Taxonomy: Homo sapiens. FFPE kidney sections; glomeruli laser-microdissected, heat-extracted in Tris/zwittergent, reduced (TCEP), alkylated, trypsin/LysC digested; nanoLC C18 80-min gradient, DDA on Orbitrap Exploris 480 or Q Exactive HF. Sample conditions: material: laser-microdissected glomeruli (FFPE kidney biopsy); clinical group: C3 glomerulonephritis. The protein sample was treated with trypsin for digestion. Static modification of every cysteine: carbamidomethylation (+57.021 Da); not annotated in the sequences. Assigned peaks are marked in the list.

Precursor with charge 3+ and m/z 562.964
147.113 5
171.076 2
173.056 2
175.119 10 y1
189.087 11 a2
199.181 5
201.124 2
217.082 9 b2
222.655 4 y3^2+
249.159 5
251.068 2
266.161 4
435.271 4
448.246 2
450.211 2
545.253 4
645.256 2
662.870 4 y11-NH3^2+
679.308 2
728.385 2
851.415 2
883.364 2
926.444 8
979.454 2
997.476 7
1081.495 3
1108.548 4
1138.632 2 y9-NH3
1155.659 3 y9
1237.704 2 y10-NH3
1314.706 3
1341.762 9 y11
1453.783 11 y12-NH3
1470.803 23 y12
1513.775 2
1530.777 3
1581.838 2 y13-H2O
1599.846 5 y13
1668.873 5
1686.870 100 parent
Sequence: SEESVSRLPEEIRR
Assignment confidence: 90%
Mods: none
Chemical formula: C69H119N23O26
Calculated mass: 1685.8697 Da
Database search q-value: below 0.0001
Measured neutral mass: 1685.870 Da
Stretches of unproven order: S4-V5, S6-E11, I12-R13